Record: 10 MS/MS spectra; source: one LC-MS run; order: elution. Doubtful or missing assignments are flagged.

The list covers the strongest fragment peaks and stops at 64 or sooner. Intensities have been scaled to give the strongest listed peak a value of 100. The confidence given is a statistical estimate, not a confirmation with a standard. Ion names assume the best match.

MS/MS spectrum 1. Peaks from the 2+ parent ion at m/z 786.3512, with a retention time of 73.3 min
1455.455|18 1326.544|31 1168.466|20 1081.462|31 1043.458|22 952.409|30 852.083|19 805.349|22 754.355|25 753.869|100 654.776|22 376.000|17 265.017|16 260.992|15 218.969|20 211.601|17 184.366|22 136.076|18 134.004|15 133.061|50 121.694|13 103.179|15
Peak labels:
133.061,y1 +N
805.349,b9
952.409,b10 +F
1081.462,b11 +E
1168.466,b12 +S
1326.544,b14 +TG
654.776,b14-H2O²⁺
Likeliest peptide: RGESSSSGGFESTGLN (0.90)
Modifications: none; Calculated mass: 1570.6859 Da; Intensity explained: 37%; Bond coverage: 6 of 15; Observed mass: 1570.688 Da; Termini: one end was not made by the enzyme

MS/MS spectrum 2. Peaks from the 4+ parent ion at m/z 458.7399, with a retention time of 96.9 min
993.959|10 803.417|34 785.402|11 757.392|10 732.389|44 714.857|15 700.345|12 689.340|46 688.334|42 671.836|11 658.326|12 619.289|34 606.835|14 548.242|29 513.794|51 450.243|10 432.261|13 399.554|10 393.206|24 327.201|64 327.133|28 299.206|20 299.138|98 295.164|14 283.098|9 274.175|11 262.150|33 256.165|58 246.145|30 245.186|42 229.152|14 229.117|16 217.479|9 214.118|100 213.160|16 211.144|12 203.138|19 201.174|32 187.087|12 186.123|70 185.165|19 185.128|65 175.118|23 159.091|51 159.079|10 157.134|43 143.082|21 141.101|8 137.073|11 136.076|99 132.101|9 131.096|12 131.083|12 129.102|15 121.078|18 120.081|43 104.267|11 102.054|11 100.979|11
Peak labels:
175.118,y1 +R
262.150,y2 +S
432.261,y4 +GI
757.392,y9
513.794,y11²⁺ +IR
606.835,y12²⁺ +W
548.242,b4
619.289,b5 +A
671.836,b12²⁺
700.345,b13²⁺ +G
785.402,b15²⁺ +GI
102.054,imm E
120.081,imm F
159.091,imm W
Likeliest peptide: FREDAWIRPGGGGGISR via the M+1 peak (0.99)
Modifications: none; Calculated mass: 1829.9285 Da; Intensity explained: 21%; Bond coverage: 8 of 16; Observed mass: 1830.930 Da (M+1 peak)

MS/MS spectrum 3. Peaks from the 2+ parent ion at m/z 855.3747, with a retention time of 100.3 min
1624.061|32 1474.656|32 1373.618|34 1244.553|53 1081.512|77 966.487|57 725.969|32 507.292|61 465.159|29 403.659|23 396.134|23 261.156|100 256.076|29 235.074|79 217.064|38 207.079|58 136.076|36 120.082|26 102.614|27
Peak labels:
261.156,y2 +NK
507.292,y4 +FV
966.487,y9
1081.512,y10 +D
1373.618,y12 +EY
1474.656,y13 +T
235.074,b2 +M(ox)S
465.159,b4 +TE
217.064,b2-H2O
207.079,a2
120.082,imm F
136.076,imm Y
Likeliest peptide: M(ox)STEYDSEGSVFVNK via the M+1 peak (0.99)
Modifications: oxidation on M1; Calculated mass: 1707.7298 Da; Intensity explained: 74%; Bond coverage: 7 of 14; Observed mass: 1708.735 Da (M+1 peak)

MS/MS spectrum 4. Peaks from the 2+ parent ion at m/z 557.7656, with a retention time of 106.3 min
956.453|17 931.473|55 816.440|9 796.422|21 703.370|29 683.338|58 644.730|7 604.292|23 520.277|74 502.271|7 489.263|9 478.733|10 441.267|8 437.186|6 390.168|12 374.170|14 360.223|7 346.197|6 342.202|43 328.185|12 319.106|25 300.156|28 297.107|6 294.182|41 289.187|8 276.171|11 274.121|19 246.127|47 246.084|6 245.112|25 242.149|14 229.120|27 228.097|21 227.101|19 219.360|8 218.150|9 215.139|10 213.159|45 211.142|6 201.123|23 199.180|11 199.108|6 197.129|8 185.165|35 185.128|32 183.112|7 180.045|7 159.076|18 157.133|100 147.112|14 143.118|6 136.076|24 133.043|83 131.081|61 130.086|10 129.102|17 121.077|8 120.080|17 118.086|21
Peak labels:
147.112,y1 +K
294.182,y2 +F
520.277,y4 +PE
683.338,y5 +Y
796.422,y6 +I
956.453,y7 +C(cam)
478.733,y7²⁺
159.076,b2 +SA
319.106,b3 +C(cam)
129.102,y1-H2O
130.086,y1-NH3
276.171,y2-H2O
502.271,y4-H2O
131.081,a2
374.170,PEF internal
390.168,YPE internal
437.186,C(cam)IY internal
120.080,imm F
133.043,imm C(cam)
136.076,imm Y
Likeliest peptide: SAC(cam)IYPEFK (0.99)
Modifications: carbamidomethylation on C3; Calculated mass: 1113.5165 Da; Intensity explained: 41%; Bond coverage: 6 of 8; Observed mass: 1113.517 Da; Termini: one end was not made by the enzyme

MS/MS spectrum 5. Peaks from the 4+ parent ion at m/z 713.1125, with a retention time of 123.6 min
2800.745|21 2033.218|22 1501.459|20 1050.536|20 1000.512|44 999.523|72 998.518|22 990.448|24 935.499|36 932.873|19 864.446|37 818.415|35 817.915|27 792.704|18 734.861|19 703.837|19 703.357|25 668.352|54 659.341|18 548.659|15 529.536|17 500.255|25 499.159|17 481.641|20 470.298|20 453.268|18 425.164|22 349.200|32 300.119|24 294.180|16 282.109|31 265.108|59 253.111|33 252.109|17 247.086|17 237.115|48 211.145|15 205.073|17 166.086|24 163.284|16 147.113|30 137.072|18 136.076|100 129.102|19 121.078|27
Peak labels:
147.113,y1 +K
294.180,y2 +F
864.446,y7
1050.536,y9 +SV
668.352,b12²⁺
817.915,b15²⁺ +PSD
129.102,y1-H2O
659.341,b12-H2O²⁺
282.109,PSD-H2O internal
300.119,PSD internal
136.076,imm Y
818.415,b15²⁺ 13C
Likeliest peptide: KQLISHQNVGTEPSDYSVEQDVVFK via the M+2 peak (0.90)
Modifications: none; Calculated mass: 2846.4087 Da; Intensity explained: 33%; Bond coverage: 6 of 24; Observed mass: 2848.421 Da (M+2 peak)

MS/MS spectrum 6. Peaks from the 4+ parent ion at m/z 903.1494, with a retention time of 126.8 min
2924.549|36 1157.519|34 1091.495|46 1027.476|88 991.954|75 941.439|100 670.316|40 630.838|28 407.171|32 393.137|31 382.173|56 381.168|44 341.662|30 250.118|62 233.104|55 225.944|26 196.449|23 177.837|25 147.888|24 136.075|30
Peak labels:
941.439,y16²⁺
991.954,y17²⁺ +T
1027.476,y18²⁺ +A
1091.495,y19²⁺ +Q
393.137,b3 +NYD
250.118,a2
136.075,imm Y
Likeliest peptide: NYDLDDEYVGNEQATGEDYNVEEGEGKRPFR via the M+1 peak (0.55)
Observed mass: 3608.568 Da (M+1 peak)

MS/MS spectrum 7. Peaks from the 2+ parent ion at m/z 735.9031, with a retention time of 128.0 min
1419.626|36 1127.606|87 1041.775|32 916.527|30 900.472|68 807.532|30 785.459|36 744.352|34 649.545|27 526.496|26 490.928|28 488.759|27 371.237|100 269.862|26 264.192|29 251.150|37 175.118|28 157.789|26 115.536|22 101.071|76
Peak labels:
175.118,y1 +R
371.237,y3 +PV
900.472,y8
1127.606,y11 +GGL
101.071,imm Q
Likeliest peptide: ITQGGLDSDVIPVR via the M+1 peak (0.90)
Modifications: none; Calculated mass: 1468.7886 Da; Intensity explained: 45%; Bond coverage: 4 of 13; Observed mass: 1469.792 Da (M+1 peak)

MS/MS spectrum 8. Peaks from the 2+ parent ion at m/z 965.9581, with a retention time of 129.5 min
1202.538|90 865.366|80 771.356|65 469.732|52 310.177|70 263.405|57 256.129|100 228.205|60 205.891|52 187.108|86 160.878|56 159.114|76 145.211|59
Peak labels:
310.177,y2 +YK
771.356,y7
1202.538,y11
187.108,b2 +SV
256.129,b3-H2O
159.114,a2
Likeliest peptide: SVSVGAEVTTNDGAFADYK (0.60)
Observed mass: 1929.902 Da

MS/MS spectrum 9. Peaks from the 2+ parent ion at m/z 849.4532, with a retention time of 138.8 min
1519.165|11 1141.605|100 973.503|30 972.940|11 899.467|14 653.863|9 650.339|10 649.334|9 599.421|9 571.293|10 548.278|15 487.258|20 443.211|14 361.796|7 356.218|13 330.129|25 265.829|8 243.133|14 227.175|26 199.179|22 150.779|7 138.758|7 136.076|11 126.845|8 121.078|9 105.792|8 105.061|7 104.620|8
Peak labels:
548.278,y4
649.334,y5 +T
973.503,y8 +PNI
487.258,y8²⁺
1141.605,y10 +PA
571.293,y10²⁺
227.175,b2 +II
356.218,b3 +E
199.179,a2
243.133,IE internal
330.129,EEA internal
443.211,IEEA internal
650.339,y5 13C
Likeliest peptide: IIEEAPAPNITPEFR via the M+1 peak (0.90)
Modifications: none; Calculated mass: 1695.8832 Da; Intensity explained: 70%; Bond coverage: 6 of 14; Observed mass: 1696.892 Da (M+1 peak)

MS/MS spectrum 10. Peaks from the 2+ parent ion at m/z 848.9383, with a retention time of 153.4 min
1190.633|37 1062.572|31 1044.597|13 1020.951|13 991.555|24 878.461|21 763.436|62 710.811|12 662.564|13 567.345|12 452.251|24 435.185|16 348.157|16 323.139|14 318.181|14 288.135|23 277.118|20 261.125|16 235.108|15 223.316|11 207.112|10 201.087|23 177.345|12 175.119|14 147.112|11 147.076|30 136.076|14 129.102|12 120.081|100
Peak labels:
147.112,y1 +K
452.251,y4 +SAF
763.436,y7 +PTI
878.461,y8 +D
991.555,y9 +L
1062.572,y10 +A
1190.633,y12 +GA
435.185,b4
129.102,y1-H2O
288.135,b3-H2O
201.087,EA internal
207.112,SF-CO internal
235.108,SF internal
277.118,FE internal
348.157,FEA internal
120.081,imm F
Likeliest peptide: ASFEAGAALDPTISAFK via the M+1 peak (0.99)
Modifications: none; Calculated mass: 1694.8516 Da; Intensity explained: 70%; Bond coverage: 8 of 16; Observed mass: 1695.862 Da (M+1 peak)

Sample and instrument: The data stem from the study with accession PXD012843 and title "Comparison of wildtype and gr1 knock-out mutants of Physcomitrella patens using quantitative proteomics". The biological material was derived from Physcomitrium patens. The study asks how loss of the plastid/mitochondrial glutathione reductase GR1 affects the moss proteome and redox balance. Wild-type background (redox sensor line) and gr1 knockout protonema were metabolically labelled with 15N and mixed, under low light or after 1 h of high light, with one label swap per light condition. Sample details: material: protonema; treatment: high light; time: 1 h; mixed genotypes: wild type background (plastid roGFP2 sensor line) and gr1 knockout. Digestion of the proteins employed trypsin. The mass spectrometer used was Q Exactive, with HCD as the fragmentation method.